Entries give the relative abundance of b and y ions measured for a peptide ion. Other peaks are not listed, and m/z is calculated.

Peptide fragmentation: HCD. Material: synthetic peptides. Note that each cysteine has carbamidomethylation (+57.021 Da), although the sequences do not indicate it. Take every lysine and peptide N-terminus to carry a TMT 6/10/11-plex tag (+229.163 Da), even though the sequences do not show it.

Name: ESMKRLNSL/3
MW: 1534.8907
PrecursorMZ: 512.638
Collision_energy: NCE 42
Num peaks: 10
132.102 26 y1
219.134 37 y2
333.177 4 y3
359.213 65 b1
446.245 85 b2
467.775 100 b4 2+
545.834 11 y7 2+
577.285 20 b3
589.350 43 y8 2+
602.362 30 y5

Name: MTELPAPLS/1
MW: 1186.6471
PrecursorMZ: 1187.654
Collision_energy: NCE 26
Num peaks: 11
316.187 6 y3
361.211 3 b1
462.258 4 b2
484.277 7 y5
591.301 31 b3
597.361 3 y6
704.385 100 b4
801.438 9 b5
872.475 55 b6
969.528 1 b7
1082.612 20 b8

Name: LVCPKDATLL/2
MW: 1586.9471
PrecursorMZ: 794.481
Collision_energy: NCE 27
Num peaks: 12
245.186 1 y2
343.254 25 b1
442.323 23 b2
528.836 7 b5 2+
586.349 100 b6 2+
602.353 14 b3
621.868 19 b7 2+
672.391 44 b8 2+
728.934 81 b9 2+
986.608 11 y7
1146.639 11 y8
1245.707 9 y9

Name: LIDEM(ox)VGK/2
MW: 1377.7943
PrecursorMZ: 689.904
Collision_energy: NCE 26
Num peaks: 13
343.254 55 b1
376.276 36 y1
433.297 36 y2
456.338 45 b2
532.366 18 y3
571.365 100 b3
679.401 18 y4
700.408 27 b4
808.444 64 y5
847.443 9 b5
923.471 36 y6
946.512 18 b6
1036.555 27 y7

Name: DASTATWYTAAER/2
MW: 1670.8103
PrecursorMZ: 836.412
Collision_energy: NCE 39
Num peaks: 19
175.119 100 y1
304.162 8 y2
345.197 73 b1
375.199 9 y3
416.234 34 b2
446.236 13 y4
503.266 34 b3
547.283 16 y5
604.314 36 b4
675.351 47 b5
710.347 15 y6
776.399 73 b6
896.426 16 y7
962.478 23 b7
997.474 16 y8
1125.541 8 b8
1169.559 11 y10
1256.591 12 y11
1327.628 25 y12

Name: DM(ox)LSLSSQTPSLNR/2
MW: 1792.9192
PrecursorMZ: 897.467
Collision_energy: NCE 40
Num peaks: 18
175.119 42 y1
289.162 9 y2
345.197 100 b1
489.278 3 y4
492.233 8 b2
586.331 34 y5
605.317 3 b3
687.378 8 y6
692.349 6 b4
805.433 3 b5
815.437 8 y7
892.465 3 b6
902.469 11 y8
989.501 12 y9
1102.585 10 y10
1107.555 1 b8
1189.617 12 y11
1302.701 8 y12

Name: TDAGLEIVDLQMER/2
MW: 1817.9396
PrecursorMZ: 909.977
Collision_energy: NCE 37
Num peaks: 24
175.119 39 y1
304.162 4 y2
331.218 16 b1
435.202 6 y3
446.245 65 b2
517.282 13 b3
563.261 5 y4
574.303 20 b4
676.345 100 y5
687.387 18 b5
791.372 7 y6
816.430 46 b6
890.440 7 y7
929.514 19 b7
1003.524 10 y8
1028.583 8 b8
1132.567 6 y9
1143.609 28 b9
1245.651 2 y10
1256.694 4 b10
1302.672 7 y11
1373.709 17 y12
1384.752 2 b11
1488.736 4 y13

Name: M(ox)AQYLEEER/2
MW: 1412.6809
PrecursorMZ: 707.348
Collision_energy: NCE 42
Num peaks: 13
175.119 100 y1
304.162 62 y2
377.206 7 b1
433.204 30 y3
448.243 3 b2
562.247 9 y4
576.301 12 b3
739.365 11 b4
838.394 15 y6
852.449 4 b5
966.453 11 y7
1037.490 43 y8
1110.534 3 b7

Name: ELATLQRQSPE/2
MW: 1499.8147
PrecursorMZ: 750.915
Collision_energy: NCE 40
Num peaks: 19
148.060 30 y1
245.113 100 y2
332.145 9 y3
359.213 96 b1
472.297 50 b2
521.316 28 b7 2+
543.334 43 b3
585.346 17 b8 2+
616.305 13 y5
628.862 12 b9 2+
644.382 66 b4
677.388 11 b10 2+
744.363 12 y6
757.466 37 b5
857.448 12 y7
885.524 23 b6
958.495 17 y8
1029.532 28 y9
1142.616 45 y10